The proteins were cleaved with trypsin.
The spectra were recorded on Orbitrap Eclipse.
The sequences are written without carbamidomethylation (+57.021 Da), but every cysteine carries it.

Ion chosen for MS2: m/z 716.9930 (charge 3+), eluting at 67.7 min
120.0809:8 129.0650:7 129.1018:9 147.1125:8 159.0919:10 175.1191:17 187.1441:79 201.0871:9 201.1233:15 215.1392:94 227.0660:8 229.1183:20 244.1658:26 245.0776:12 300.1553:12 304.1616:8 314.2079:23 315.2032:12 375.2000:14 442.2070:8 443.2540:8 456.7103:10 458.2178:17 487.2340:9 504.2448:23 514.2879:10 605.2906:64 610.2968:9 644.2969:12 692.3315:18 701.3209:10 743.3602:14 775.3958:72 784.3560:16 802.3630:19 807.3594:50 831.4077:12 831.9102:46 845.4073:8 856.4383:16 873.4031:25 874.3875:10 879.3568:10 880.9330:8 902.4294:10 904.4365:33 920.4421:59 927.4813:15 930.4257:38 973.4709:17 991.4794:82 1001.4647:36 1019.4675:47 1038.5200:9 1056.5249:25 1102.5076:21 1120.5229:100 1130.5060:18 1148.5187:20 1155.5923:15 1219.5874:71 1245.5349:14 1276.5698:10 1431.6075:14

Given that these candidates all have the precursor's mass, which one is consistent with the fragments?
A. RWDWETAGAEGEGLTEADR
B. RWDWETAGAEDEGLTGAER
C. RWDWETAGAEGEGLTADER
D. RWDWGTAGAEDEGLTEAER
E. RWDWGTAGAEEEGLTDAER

(D)
Looking at matched b and y ions, we get 5 for A, 6 for B, 5 for C, 20 for D and 14 for E.

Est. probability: 0.99
Fragment annotation:
- 775.3958: y7
- 605.2906: y5
- 1019.4675: y9
- 930.4257: b8
- 1001.4647: b9
- 904.4365: y8
- 873.4031: b7
- 504.2448: y4
- 1102.5076: a10
- 1148.5187: y10
- 802.3630: b6
- 1130.5060: b10
- 175.1191: y1
- 458.2178: b3
- 973.4709: a9
- 784.3560: b6-H2O
- 375.2000: y3
- 1245.5349: b11
- 1431.6075: b13
- 644.2969: b4
- 300.1553: int EGL
- 159.0919: immonium W
- 701.3209: b5
- 1276.5698: y12
- 456.7103: b8-H2O(2+)
- 902.4294: a8
- 845.4073: a7
- 304.1616: y2
Likely also present: TLVEALDTM[Oxidation]EAPK, charge 2, m/z 717.36; its peaks: y1 147.1125, b2 215.1392, y2 244.1658, b3 314.2079, y3 315.2032, b4 443.2540, b5 514.2879, y6 692.3315, y7 807.3594, y8 920.4421, y9 991.4794, y10 1120.5229, y11 1219.5874